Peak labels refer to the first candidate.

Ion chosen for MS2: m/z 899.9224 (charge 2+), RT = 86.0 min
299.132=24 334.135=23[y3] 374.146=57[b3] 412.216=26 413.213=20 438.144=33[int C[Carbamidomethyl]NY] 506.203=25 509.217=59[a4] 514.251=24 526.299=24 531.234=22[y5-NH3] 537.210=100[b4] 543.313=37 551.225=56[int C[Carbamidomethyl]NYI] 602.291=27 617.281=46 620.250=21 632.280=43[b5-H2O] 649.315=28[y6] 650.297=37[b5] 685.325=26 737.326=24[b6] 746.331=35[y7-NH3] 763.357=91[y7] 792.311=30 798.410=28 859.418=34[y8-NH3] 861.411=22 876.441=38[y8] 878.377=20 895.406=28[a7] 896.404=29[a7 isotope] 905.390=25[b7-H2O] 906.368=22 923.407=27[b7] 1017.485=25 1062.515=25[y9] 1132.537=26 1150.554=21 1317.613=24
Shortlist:
1. VC[Carbamidomethyl]NYISWINTTINSN	almost certain
Elemental formula: C78H119N21O26S
Theoretical neutral mass: 1797.8356 Da
Backbone bonds with an ion: 8 of 14
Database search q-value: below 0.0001
Order taken from the database: V1-N3, T10-I12, N13-N15

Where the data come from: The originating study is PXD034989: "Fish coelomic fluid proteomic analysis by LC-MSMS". Digestion enzyme: trypsin. Data were collected on timsTOF Pro.